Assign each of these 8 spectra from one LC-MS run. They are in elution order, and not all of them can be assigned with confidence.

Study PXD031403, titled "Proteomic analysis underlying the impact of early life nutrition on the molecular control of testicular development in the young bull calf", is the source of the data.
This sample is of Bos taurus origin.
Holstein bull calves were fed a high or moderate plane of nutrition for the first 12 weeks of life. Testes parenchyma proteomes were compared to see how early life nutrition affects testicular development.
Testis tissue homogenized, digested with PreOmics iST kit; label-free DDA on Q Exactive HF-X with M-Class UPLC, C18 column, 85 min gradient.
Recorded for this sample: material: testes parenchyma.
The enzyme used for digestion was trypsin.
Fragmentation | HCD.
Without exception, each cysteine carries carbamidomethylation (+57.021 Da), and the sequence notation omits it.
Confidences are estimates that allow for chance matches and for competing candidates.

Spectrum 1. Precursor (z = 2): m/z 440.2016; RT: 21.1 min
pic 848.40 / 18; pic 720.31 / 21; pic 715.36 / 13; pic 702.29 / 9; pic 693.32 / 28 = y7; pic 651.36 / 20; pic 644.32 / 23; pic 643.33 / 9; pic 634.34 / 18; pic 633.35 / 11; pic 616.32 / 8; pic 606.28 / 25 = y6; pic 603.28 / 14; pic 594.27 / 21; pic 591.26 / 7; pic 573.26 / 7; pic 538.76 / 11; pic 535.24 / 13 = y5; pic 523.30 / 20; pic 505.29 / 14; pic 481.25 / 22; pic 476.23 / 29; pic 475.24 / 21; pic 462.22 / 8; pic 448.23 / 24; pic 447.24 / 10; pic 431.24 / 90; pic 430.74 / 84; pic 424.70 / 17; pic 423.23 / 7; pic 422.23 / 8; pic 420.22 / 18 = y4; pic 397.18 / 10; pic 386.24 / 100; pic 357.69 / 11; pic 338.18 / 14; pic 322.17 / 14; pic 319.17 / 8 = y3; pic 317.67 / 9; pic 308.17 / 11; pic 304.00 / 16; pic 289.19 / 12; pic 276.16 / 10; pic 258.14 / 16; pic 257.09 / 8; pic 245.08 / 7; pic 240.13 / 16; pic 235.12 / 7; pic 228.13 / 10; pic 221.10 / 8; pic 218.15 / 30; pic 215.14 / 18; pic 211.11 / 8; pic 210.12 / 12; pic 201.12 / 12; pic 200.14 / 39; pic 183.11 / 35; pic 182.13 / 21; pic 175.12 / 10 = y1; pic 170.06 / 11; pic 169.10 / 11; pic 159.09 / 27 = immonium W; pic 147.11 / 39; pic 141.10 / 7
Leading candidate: WSADTSGR
Estimated probability: 90%
Molecular formula: C36H54N12O14 | Calculated monoisotopic mass: 878.3882 Da | Error: +0.5 ppm | Taxon: Bos taurus

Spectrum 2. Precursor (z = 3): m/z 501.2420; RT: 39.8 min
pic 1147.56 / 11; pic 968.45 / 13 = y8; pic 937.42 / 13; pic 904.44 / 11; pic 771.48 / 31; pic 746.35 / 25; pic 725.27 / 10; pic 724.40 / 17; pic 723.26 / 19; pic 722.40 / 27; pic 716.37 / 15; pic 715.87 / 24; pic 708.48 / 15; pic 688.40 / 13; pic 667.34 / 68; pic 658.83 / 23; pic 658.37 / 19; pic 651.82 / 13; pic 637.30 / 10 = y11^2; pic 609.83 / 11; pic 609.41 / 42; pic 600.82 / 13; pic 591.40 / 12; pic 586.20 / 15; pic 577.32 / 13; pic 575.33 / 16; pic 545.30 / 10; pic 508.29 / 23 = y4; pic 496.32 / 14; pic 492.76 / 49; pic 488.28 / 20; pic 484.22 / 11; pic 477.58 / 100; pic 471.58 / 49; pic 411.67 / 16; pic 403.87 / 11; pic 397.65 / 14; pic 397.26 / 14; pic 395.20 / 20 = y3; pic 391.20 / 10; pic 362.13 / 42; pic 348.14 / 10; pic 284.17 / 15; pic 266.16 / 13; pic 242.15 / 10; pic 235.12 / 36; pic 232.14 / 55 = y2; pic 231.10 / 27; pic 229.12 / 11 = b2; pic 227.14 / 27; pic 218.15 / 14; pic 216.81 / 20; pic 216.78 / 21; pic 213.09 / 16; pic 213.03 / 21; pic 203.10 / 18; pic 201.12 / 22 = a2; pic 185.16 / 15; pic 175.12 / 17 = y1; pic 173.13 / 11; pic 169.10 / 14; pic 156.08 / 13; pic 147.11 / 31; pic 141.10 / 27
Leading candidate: IDPHAPSEM(+15.99)LYGR
Estimated probability: 90%
Molecular formula: C65H100N18O21S | Calculated monoisotopic mass: 1500.7031 Da | Error: +0.7 ppm | Taxon: Bos taurus

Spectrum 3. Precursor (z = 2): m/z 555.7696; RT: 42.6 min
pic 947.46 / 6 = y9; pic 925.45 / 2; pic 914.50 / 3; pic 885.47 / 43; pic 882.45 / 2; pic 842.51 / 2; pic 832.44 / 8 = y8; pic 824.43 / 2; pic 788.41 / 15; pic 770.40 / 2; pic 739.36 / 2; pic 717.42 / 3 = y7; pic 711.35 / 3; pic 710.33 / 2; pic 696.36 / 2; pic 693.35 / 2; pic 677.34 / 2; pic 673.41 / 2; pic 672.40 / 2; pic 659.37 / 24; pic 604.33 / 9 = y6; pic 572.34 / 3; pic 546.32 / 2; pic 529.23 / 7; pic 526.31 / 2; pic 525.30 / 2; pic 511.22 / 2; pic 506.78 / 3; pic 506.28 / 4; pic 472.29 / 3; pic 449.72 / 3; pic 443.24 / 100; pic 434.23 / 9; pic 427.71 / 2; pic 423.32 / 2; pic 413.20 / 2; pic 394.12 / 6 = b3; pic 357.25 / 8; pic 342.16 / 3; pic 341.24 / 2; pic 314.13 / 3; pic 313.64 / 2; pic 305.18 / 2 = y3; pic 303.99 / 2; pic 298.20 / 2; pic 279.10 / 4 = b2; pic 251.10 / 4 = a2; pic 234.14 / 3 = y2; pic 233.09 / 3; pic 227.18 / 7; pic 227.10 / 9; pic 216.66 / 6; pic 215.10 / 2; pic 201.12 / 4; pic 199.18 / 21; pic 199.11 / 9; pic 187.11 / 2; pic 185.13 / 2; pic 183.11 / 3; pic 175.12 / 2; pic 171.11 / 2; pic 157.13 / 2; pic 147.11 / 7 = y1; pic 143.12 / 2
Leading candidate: YDDLGLEASK
Estimated probability: 90%
Molecular formula: C48H75N11O19 | Calculated monoisotopic mass: 1109.5241 Da | Error: +0.5 ppm | Taxon: Bos taurus
Apparently also in the isolation window: LLPESSQPLK/2 at m/z 556.32, with 227.18 is b2 | 357.25 is y3 | 572.34 is y5 | 659.37 is y6 | 788.41 is y7 | 885.47 is y8

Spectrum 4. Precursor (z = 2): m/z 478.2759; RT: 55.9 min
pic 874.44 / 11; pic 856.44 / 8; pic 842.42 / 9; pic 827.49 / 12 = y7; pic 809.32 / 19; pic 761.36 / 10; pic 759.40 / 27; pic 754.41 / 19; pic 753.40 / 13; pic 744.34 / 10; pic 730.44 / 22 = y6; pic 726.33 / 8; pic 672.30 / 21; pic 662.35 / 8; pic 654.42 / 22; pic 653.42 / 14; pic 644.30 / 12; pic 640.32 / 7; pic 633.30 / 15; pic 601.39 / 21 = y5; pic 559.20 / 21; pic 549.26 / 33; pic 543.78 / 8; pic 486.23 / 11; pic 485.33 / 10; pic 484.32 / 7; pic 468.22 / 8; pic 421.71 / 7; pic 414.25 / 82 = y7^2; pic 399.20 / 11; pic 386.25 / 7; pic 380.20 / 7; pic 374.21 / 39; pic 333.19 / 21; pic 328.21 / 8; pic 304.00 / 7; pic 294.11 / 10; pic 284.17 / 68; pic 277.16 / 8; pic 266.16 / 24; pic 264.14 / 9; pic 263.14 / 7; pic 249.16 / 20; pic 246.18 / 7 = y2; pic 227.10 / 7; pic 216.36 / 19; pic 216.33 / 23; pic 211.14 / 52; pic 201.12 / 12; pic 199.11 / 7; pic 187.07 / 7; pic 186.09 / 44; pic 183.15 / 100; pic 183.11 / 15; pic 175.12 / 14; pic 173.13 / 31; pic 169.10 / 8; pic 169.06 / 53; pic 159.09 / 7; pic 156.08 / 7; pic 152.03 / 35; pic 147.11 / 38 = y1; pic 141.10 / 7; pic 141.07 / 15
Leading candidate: AGPELELVK
Estimated probability: 90%
Molecular formula: C43H74N10O14 | Calculated monoisotopic mass: 954.5386 Da | Error: -1.4 ppm | Taxon: Bos taurus

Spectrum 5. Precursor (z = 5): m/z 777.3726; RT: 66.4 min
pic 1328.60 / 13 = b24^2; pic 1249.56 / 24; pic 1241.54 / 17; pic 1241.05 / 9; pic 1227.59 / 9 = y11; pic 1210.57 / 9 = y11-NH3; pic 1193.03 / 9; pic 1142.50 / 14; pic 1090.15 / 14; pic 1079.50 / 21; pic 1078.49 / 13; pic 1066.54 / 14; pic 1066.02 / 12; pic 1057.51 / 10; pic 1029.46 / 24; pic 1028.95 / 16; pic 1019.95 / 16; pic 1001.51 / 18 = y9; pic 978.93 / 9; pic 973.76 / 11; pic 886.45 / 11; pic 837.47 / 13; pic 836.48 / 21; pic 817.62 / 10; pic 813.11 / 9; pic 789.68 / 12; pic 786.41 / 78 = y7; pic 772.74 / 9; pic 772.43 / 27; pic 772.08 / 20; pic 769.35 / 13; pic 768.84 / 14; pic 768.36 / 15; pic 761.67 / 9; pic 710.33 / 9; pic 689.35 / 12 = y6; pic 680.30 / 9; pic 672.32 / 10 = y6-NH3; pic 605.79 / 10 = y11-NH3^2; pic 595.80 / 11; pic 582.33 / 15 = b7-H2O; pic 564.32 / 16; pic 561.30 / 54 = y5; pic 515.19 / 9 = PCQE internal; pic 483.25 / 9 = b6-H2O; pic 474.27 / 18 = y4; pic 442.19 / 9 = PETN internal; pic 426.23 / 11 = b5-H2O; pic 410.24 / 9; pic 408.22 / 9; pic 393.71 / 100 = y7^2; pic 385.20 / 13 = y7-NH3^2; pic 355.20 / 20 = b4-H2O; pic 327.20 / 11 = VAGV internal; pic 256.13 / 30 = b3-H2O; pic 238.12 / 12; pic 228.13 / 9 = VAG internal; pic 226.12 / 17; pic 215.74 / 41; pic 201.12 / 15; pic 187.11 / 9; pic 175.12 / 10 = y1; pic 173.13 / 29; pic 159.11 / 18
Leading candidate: ATTVAGVPCQEWAAQEPHHHSIFTPETNPQSGLER
Estimated probability: 60%

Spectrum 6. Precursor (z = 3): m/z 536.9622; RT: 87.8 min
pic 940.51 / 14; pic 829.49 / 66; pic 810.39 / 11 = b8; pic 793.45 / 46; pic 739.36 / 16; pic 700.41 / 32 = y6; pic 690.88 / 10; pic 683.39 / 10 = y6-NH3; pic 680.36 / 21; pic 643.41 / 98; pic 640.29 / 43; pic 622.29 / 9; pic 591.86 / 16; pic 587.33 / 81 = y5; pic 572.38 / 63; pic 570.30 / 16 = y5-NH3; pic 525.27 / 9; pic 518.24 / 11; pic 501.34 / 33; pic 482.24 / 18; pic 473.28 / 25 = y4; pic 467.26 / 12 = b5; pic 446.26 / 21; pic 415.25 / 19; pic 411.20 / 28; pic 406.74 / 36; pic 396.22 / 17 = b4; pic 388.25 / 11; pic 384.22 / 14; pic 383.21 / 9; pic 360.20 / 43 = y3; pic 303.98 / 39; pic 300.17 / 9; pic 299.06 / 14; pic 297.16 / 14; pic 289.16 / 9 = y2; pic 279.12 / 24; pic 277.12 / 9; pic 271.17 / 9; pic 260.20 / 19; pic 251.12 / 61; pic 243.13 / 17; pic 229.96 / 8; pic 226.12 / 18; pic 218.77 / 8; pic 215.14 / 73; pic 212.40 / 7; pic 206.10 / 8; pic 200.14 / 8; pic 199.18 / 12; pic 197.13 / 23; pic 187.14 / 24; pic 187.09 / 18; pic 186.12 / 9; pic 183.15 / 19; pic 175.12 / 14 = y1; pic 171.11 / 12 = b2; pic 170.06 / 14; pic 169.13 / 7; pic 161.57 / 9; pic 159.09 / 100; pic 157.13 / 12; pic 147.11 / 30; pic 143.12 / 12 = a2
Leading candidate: VAPQAVEDVLNIANR
Estimated probability: 99%
Molecular formula: C69H117N21O23 | Calculated monoisotopic mass: 1607.8631 Da | Error: +1.0 ppm | Taxon: Bos taurus
Apparently also in the isolation window: ELWAALQLK/2 at m/z 536.31, with 147.11 is y1 | 243.13 is b2 | 260.20 is y2 | 388.25 is y3 | 501.34 is y4 | 572.38 is y5 | 643.41 is y6 | 829.49 is y7

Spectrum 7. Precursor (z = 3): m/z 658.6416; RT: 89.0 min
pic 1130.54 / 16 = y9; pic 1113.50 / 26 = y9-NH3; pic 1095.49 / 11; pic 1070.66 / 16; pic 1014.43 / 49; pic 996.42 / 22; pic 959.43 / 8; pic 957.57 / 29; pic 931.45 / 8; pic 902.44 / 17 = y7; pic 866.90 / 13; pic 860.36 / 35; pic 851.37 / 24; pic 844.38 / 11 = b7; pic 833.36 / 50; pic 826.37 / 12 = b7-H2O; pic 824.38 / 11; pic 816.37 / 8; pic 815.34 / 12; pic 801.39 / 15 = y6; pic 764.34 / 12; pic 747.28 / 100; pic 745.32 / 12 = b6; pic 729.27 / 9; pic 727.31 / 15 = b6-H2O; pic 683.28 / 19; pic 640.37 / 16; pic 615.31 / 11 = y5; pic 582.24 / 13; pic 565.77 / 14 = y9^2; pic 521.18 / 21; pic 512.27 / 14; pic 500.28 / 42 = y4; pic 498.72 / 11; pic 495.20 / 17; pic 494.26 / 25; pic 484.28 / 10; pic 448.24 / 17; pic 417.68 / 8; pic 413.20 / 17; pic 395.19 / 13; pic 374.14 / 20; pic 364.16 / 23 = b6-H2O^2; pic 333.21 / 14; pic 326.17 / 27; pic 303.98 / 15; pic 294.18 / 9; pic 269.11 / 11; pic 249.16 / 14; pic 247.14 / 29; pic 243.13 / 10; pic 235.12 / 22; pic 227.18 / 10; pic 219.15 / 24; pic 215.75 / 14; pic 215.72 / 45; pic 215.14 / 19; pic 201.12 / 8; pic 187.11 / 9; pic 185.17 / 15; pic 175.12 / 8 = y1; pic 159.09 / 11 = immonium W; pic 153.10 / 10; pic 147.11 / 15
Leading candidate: HYDLESVPMTWDPIDR
Estimated probability: 90%
Molecular formula: C88H128N22O28S | Calculated monoisotopic mass: 1972.8989 Da | Error: +2.1 ppm | Taxon: Bos taurus
Apparently also in the isolation window: HPWDDISYVLPEHMSM(+15.99)/3 at m/z 658.29, with 235.12 is b2 | 747.28 is y6 | 764.34 is b6 | 851.37 is b7 | 1014.43 is b8

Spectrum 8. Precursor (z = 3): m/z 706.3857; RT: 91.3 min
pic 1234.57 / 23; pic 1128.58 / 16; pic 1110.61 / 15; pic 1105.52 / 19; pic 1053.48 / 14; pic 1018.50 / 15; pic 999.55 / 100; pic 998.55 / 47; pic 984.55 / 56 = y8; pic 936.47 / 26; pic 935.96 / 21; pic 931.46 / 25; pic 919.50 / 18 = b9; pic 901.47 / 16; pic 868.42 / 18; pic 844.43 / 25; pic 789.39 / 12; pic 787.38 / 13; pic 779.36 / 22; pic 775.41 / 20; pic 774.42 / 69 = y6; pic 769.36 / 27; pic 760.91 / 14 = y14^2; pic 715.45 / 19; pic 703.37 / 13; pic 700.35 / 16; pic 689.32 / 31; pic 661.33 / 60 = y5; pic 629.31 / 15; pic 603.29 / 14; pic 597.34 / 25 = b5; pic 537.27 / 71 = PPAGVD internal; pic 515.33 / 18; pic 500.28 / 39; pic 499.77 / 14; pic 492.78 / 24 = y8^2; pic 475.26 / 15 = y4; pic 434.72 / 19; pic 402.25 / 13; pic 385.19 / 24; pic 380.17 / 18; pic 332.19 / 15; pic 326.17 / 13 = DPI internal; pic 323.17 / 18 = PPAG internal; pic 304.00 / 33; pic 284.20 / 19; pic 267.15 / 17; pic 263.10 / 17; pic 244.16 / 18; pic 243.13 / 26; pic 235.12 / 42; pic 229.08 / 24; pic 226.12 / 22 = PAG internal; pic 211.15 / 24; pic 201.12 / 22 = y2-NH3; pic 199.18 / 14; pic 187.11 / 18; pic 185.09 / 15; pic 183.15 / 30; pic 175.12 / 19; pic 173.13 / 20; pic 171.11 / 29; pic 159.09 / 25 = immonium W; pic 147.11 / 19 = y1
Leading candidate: QLLQNPPAGVDPIIWEQAK
Estimated probability: 90%
Molecular formula: C97H153N25O28 | Calculated monoisotopic mass: 2116.1317 Da | Error: +1.7 ppm | Taxon: Bos taurus
Apparently also in the isolation window: HTFSGVASVESSSGEAFHVGK/3 at m/z 707.34, with 629.31 is b6 | 700.35 is b7 | 787.38 is b8 | 844.43 is y8 | 931.46 is y9 | 1018.50 is y10 | 1234.57 is y12